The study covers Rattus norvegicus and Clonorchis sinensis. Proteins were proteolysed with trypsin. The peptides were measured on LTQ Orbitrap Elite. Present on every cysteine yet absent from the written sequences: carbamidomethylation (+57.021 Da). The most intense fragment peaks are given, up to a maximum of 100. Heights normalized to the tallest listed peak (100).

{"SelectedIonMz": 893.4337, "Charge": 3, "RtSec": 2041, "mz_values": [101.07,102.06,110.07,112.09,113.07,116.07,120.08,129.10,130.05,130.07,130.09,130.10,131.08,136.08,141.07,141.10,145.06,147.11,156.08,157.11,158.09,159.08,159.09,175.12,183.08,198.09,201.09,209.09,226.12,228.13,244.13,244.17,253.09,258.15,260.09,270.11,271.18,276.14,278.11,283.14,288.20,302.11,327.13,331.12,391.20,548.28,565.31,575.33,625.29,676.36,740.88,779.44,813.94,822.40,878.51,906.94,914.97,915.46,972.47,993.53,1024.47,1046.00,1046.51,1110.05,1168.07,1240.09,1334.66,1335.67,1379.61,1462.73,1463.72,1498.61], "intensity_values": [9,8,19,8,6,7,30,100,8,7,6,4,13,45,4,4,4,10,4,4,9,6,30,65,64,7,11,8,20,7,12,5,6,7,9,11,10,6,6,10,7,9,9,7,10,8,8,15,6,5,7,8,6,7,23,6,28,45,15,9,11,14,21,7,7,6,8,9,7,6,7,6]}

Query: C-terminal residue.
Arginine [R].

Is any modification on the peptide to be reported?
Yes, specifically acetylation on the N-terminus.

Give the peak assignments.
y1 175.12
b2-H2O 183.08
imm Y 136.08
y14(2+) 13C 915.46
imm F 120.08
imm W 159.09
y14(2+) 914.97
y7 878.51
y9(2+) 575.33
y15(2+) 972.47
y16(2+) 1046.00
internal AS-CO 131.08
internal DK 244.13
b2 201.09
b3-H2O 270.11
y2-NH3 271.18
internal DKF 391.20
internal SGD 260.09
y8 993.53
internal DW 302.11
b4-H2O 327.13
y1-NH3 158.09
y11-NH3 13C 1335.67
imm Q 101.07
a1 102.06
b1 130.05
y4 565.31
y4-NH3 548.28
y11-NH3 1334.66
imm R-NH3 112.09
y6 779.44
internal QSD 331.12
y2 288.20
y17(2+) 1110.05
y12-NH3 13C 1463.72
internal IN 228.13
y12-NH3 1462.73
internal AS 159.08
internal NY 278.11
y11(2+) 676.36
internal SG 145.06
internal AS-H2O 141.07
y1-H2O 157.11

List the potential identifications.
[Acetyl]-SASGDKFDWYQSDRDVTINYLR
Chance of being right: 99%

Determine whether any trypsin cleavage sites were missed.
It contains 2, located after K6 and R14.